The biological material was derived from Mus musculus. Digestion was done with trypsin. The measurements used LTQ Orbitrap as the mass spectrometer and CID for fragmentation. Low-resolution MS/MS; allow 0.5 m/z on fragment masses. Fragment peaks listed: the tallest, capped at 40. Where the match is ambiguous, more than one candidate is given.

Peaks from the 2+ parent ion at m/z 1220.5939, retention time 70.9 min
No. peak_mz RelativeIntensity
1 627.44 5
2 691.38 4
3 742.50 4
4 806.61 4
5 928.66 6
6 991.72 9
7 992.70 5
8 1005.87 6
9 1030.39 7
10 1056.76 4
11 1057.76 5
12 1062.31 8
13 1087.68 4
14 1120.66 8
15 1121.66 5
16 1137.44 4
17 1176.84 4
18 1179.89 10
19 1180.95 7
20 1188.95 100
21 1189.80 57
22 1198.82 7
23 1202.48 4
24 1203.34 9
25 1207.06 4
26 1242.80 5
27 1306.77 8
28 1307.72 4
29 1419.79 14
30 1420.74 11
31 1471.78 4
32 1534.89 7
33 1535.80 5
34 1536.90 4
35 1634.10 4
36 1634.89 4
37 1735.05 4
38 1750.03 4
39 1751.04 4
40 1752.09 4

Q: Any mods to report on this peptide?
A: Yes: oxidation on M16.

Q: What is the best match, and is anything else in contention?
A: TTDIFQTVDLWEGKDM[+15.9949]AAVQR - 99%

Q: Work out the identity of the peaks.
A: y_6 = 691.38, y_7 = 806.61, y_9 = 991.72, y_9 13C = 992.70, y_17++ = 1005.87, y_18++ = 1062.31, y_10 = 1120.66, y_10 13C = 1121.66, y_11 = 1306.77, y_11 13C = 1307.72, y_12 = 1419.79, y_12 13C = 1420.74, y_13 = 1534.89, y_13 13C = 1535.80, b_14 = 1634.89, y_15 = 1735.05, b_15 = 1750.03, b_15 13C = 1751.04

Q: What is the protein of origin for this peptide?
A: Transgelin-3 (Tagln3, Q9R1Q8), residues 107 to 127.